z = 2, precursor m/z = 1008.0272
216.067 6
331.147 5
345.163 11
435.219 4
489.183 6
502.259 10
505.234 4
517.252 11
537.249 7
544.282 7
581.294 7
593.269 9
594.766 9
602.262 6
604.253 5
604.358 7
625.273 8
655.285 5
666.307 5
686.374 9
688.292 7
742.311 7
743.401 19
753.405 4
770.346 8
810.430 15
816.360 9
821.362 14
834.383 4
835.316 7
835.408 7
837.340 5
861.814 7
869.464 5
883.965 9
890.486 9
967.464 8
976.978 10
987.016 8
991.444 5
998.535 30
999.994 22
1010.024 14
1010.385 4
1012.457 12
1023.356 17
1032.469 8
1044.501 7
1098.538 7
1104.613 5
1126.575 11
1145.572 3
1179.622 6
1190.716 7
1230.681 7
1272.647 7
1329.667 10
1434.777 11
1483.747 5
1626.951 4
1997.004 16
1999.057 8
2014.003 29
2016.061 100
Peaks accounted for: 686.37 [y6], 743.40 [y7], 810.43 [y15++], 883.97 [y16++], 890.49 [y8], 1230.68 [y11], 1272.65 [b11], 1329.67 [b12], 1434.78 [y13]
Putative peptide: FTFGQGFQVLFGPSLDVR
How sure: fairly confident
Other possibilities: none close
Modifications: none
Molecular formula: C96H139N23O25
Calculated mass: 2014.0312 Da
Mass error: +4.3 ppm
Bonds covered: 7 of 17
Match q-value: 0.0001
Organism: Flavobacterium johnsoniae
Precursor neutral mass: 2014.040 Da
Order not shown by the fragments: F1-T2, G4-Q5, G6-F7, Q8-L10, P13-R18

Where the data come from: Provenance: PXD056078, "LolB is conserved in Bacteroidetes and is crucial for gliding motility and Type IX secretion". Sample origin: Flavobacterium johnsoniae. The protease here was trypsin. Instrument | timsTOF Pro.